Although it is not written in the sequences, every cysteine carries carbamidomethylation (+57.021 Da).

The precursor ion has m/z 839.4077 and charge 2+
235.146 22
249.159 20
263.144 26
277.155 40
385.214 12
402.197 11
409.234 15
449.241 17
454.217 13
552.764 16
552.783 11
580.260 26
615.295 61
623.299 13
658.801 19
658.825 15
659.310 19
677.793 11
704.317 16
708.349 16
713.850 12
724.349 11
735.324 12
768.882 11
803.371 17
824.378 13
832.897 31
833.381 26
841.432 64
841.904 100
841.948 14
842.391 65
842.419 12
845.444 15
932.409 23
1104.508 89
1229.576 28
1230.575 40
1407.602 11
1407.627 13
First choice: VYVSPSIEYCAHPR - very likely
Chemical formula: C75H112N20O22S | Theoretical neutral mass: 1676.7981 Da | Bonds covered: 6 of 13 | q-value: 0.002 | Residues the ladder does not order: V1-Y2, P5-I7, Y9-A11, H12-R14
Assignments: y10²⁺ at 615.295 | y10+i at 1230.575 | y10 at 1229.576 | b2 at 263.144 | y7 at 932.409 | a2 at 235.146 | y11²⁺ at 658.801 | b4 at 449.241 | y6 at 803.371 | y12²⁺ at 708.349 | y3 at 409.234

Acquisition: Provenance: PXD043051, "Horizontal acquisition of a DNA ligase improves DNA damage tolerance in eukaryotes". Species sampled: Adineta vaga. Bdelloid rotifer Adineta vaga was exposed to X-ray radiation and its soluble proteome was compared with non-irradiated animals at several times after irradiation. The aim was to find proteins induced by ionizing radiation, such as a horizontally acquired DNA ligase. Sample details: material: whole animal soluble protein extract. Digested with trypsin. Mass spectrometer used: timsTOF Pro.